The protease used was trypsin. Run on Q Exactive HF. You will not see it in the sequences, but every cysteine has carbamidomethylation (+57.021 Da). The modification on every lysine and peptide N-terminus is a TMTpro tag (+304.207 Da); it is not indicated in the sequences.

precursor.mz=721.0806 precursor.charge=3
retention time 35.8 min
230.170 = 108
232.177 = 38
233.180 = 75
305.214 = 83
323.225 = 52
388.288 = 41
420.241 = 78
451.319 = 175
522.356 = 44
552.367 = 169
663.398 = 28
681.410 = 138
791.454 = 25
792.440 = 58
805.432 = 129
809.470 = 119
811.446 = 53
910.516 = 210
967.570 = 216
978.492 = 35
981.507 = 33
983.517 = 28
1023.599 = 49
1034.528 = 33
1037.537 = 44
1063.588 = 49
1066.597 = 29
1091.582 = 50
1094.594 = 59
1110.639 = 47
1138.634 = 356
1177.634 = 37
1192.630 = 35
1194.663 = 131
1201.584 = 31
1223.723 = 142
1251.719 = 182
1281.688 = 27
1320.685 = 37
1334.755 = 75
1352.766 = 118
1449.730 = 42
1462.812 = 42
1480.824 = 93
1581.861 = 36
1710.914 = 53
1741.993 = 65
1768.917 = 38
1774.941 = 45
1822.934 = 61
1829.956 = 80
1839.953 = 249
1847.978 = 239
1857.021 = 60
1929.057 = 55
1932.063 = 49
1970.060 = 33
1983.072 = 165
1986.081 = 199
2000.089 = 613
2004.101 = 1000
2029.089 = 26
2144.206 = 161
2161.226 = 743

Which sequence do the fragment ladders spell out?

Precursor neutral mass is 2160.220 Da (m/z 721.0806, charge state 3+).

Reading the y ions from the C-terminus, with water plus a proton (19.018) as the start:
y1 451.319: +432.301 = K(+304.21)
y2 552.367: +101.048 = T
y3 681.410: +129.043 = E
y4 809.470: +128.060 = Q
y5 910.516: +101.046 = T
y6 1023.599: +113.083 = L/I
y8 1194.663: +171.064 = a gap consistent with G + N
y10 1741.993: +547.330 = a gap consistent with D + K(+304.21)
MH+ minus the last y ion: 419.23 = D with the terminal +304.21

The b ions, taken from the N-terminus, build up from a proton (1.007):
b1 420.241: +419.234 = D with the terminal +304.21
b3 967.570: +547.329 = a gap consistent with D + K(+304.21)
b5 1138.634: +171.064 = a gap consistent with G + N
b6 1251.719: +113.085 = L/I
b7 1352.766: +101.047 = T
b8 1480.824: +128.058 = Q
b10 1710.914: +230.090 = a gap consistent with E + T, or M + V
Subtracting water and the last b ion from MH+: 432.30 = K(+304.21)

Putting the steps together: D{547.329}{171.064}LTQETK. This is not a full sequence. Leu and Ile weigh the same, so both are written L.

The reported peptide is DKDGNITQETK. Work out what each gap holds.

The gap of 547.329 is K(+304.21)D, calculated 547.329.
The gap of 171.064 is GN, calculated 171.064.
Calculated mass 2160.221 Da; observed 2160.220 Da.

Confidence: near certain
Assigned peaks:
2161.226  precursor
1138.634  b5
967.570  b3
910.516  y5
1251.719  b6
451.319  y1
552.367  y2
1223.723  a6
681.410  y3
1194.663  y8
805.432  b9²⁺
809.470  y4
1352.766  b7
1480.824  b8
305.214  cleaved tag
420.241  b1
1334.755  b7-H2O
1741.993  y10
792.440  y4-NH3
1710.914  b10
1023.599  y6
1110.639  a5
1462.812  b8-H2O
1177.634  y8-NH3
663.398  y3-H2O
791.454  y4-H2O